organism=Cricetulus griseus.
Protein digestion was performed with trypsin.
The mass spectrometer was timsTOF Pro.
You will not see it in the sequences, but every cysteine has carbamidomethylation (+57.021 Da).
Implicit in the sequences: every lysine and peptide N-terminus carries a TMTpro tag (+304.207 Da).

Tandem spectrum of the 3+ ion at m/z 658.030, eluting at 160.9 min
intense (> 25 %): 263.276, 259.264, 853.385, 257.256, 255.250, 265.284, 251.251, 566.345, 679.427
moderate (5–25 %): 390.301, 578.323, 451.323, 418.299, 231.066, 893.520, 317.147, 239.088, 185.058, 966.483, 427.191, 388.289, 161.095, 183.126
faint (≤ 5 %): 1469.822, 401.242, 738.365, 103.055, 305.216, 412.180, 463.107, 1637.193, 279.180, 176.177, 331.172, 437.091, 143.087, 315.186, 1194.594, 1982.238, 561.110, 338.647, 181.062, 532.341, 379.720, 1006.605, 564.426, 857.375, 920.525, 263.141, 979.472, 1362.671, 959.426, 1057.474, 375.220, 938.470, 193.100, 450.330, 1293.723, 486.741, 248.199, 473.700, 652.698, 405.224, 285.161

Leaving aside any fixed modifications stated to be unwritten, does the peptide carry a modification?
Modifications to report: none.

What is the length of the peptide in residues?
Residues: 11.

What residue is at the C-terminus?
The residue is lysine (K).

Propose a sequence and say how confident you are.
1) ICCDILDVLDK - very high

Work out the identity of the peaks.
305.216 is cleaved tag | 390.301 is a1 | 418.299 is b1 | 451.323 is y1 | 566.345 is y2 | 578.323 is b2 | 679.427 is y3 | 738.365 is b3 | 853.385 is b4 | 893.520 is y5 | 938.470 is a5 | 966.483 is b5 | 1006.605 is y6 | 1194.594 is b7

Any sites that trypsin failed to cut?
There are none.

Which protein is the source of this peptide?
14-3-3 protein epsilon (LOC100753603, A0A8C2LRM9), residues 96 to 106; number of other genes with the same peptide: 1.